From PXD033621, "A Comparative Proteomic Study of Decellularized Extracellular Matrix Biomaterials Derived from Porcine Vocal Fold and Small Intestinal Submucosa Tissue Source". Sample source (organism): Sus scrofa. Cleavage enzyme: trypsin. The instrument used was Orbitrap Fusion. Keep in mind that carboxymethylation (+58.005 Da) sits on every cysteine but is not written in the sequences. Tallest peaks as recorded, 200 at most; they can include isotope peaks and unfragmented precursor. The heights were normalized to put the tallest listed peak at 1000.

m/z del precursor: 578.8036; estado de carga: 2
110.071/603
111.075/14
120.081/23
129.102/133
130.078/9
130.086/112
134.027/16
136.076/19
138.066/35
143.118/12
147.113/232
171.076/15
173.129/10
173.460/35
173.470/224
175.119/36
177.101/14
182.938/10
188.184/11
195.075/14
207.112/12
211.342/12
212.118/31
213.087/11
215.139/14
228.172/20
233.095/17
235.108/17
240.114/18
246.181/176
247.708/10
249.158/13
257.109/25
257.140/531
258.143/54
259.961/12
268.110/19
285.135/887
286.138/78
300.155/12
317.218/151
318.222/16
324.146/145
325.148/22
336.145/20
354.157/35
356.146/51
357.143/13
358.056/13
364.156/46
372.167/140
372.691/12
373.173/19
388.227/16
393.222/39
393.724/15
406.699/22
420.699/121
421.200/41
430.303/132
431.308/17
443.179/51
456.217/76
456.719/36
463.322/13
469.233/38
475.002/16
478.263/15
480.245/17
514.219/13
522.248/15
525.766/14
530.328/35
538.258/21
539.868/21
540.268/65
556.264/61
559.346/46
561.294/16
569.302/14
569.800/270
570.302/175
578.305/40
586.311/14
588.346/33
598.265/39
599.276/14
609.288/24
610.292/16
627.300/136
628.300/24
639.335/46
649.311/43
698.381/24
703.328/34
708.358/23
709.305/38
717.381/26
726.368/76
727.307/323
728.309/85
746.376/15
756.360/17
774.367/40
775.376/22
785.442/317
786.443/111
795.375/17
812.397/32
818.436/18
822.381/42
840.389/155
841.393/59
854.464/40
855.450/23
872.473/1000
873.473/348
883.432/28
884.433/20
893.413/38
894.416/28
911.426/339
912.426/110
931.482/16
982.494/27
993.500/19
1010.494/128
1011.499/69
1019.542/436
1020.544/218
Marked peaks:
- y1+ +K, 147.113
- y2+ +V, 246.181
- y3+ +A, 317.218
- y4+ +I, 430.303
- y5+ +E, 559.346
- y7+ +PE, 785.442
- y7++, 393.222
- y8+ +S, 872.473
- y9+ +F, 1019.542
- b2+ +HF, 285.135
- b3+ +S, 372.167
- b5+ +PE, 598.265
- b6+ +E, 727.307
- b6++, 364.156
- b7+ +I, 840.389
- b7++, 420.699
- b8+ +A, 911.426
- b8++, 456.217
- b9+ +V, 1010.494
- y1-H2O+, 129.102
- y1-NH3+, 130.086
- y2-H2O+, 228.172
- y8-H2O+, 854.464
- y8-NH3+, 855.450
- b3-H2O+, 354.157
- b7-H2O+, 822.381
- b8-H2O+, 893.413
- a2+, 257.140
- a7+, 812.397
- a8+, 883.432
- a9+, 982.494
- precursor-H2O++, 569.800
- internal-FS-CO, 207.112
- internal-FS, 235.108
- internal-PEE, 356.146
- internal-SPEE, 443.179
- internal-PEEI, 469.233
- internal-PEEIA, 540.268
- internal-PEEIAV, 639.335
- Imm-H, 110.071
- Imm-F, 120.081
- Imm-H isotope, 111.075
- a2+ isotope, 258.143
- b2+ isotope, 286.138
- y3+ isotope, 318.222
- b3+ isotope, 373.173
- y7++ isotope, 393.724
- b7++ isotope, 421.200
- y4+ isotope, 431.308
- b8++ isotope, 456.719
- precursor-H2O++ isotope, 570.302
- b6+ isotope, 728.309
- y7+ isotope, 786.443
- b7+ isotope, 841.393
- y8+ isotope, 873.473
- a8+ isotope, 884.433
- b8-H2O+ isotope, 894.416
- b8+ isotope, 912.426
- b9+ isotope, 1011.499
- y9+ isotope, 1020.544
Matches:
- HFSPEEIAVK, 99%
Elemental formula: C53H81N13O16
Theoretical neutral mass: 1155.5924 Da
Matched intensity: 82%
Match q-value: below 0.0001